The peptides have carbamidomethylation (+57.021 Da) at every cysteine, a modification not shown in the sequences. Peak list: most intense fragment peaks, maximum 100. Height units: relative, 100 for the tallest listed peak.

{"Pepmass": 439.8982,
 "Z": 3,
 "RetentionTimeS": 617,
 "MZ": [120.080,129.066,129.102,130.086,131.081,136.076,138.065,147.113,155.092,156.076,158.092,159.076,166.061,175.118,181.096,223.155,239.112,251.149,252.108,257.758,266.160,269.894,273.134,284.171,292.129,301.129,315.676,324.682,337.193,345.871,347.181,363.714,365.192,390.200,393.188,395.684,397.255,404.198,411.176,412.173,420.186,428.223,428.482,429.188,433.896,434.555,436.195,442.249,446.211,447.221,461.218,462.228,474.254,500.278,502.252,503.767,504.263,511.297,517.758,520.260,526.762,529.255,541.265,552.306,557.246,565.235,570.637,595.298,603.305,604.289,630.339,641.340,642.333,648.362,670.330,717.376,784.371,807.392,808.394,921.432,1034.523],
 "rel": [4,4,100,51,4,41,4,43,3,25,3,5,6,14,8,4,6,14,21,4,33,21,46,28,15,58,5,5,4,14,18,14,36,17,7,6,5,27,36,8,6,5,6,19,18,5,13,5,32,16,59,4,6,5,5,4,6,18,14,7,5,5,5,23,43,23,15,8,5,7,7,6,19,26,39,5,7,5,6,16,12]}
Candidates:
- HYQQLHNIHK - 99%
PTMs: none; Molecular formula: C59H88N20O15; Theoretical neutral mass: 1316.6738 Da; Mass error: -0.8 ppm; Explained intensity: 66%; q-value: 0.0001; From protein: Zinc finger transcription factor Trps1 (TRPS1, Q9UHF7); Position in protein: 549-558
Peak labels: 129.102 = y1-H2O, 130.086 = y1-NH3, 136.076 = immonium Y, 147.113 = y1, 223.155 = internal LH-CO, 251.149 = internal LH, 252.108 = internal HN, 266.160 = y2-H2O, 273.134 = a2, 284.171 = y2, 292.129 = internal YQ, 301.129 = b2, 324.682 = y5^2+, 365.192 = internal LHN, 395.684 = b6-NH3^2+, 397.255 = y3, 404.198 = b6^2+, 411.176 = b3-H2O, 420.186 = internal YQQ, 429.188 = b3, 433.896 = precursor-H2O^3+, 461.218 = b7^2+, 502.252 = internal HNIH, 511.297 = y4, 517.758 = b8^2+, 557.246 = b4, 642.333 = a5, 648.362 = y5, 670.330 = b5, 807.392 = b6, 921.432 = b7, 1034.523 = b8

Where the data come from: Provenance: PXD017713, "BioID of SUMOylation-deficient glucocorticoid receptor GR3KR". Taxonomy: Homo sapiens. Recorded for this sample: strain: Flp-In 293 T-REx; material: cells; genotype: BirA*-GR3KR SUMOylation-deficient glucocorticoid receptor (K277,293,703R), tetracycline-inducible; treatment: dexamethasone; time: 6 h; extract: Strep-Tactin biotin pull-down. The sample was digested using trypsin. Run on LTQ Orbitrap Elite, fragmented with HCD.